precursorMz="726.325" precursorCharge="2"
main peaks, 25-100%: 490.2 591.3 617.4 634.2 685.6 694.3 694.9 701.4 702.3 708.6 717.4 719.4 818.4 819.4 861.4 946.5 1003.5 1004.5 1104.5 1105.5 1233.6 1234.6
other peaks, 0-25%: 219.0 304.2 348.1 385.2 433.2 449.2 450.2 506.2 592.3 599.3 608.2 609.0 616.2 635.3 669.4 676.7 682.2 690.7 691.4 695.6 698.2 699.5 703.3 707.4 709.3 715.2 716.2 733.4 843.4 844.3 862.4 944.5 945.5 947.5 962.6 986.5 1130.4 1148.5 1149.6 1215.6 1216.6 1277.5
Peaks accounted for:
591.3: y5
818.4: y7
1003.5: y9
717.4: parent-H2O²⁺
702.3: y6-NH3
1233.6: y11
1104.5: y10
490.2: y4
861.4: b8
617.4: y11²⁺
946.5: y8
1234.6: y11 M+1
634.2: b6
819.4: y7 M+1
719.4: y6
1004.5: y9 M+1
1105.5: y10 M+1
962.6: b9
304.2: y2
616.2: b6-H2O
703.3: y6-NH3 M+1
449.2: b4
944.5: b9-H2O
592.3: y5 M+1
1148.5: b11
844.3: b8-NH3
843.4: b8-H2O
1215.6: y11-H2O
348.1: b3
945.5: b9-H2O M+1
1277.5: b12
635.3: b6 M+1
862.4: b8 M+1
506.2: b5
986.5: y9-NH3
1149.6: b11 M+1
947.5: y8 M+1
433.2: y3
733.4: b7
450.2: b4 M+1
1130.4: b11-H2O
219.0: b2
Peptide call: AM(+15.99)ETGQVQTGEER
Match confidence: 99%
Not ruled out: none
Modified residues: oxidation on M2 | Chemical formula: C56H94N18O25S | Monoisotopic mass: 1450.6358 Da | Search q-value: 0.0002 | Stretches of unproven order: A1-M2

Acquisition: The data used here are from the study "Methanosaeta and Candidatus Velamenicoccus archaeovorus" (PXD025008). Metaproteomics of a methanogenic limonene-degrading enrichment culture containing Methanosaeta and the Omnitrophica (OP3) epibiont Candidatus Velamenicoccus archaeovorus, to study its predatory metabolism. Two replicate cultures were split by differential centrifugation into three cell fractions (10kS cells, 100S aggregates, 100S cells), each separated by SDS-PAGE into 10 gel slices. Sample conditions: run type: fraction series; organism: Methanosaeta and Candidatus Velamenicoccus archaeovorus (enrichment culture); material: cells; medium: methanogenic medium with limonene as carbon source; extract: 10 000 S pellet (10kS cells); fraction: gel slice 02. The digestion used trypsin. MS instrument: LTQ Orbitrap Velos | fragmentation: CID. MS2 resolution: low (0.5 m/z tolerance).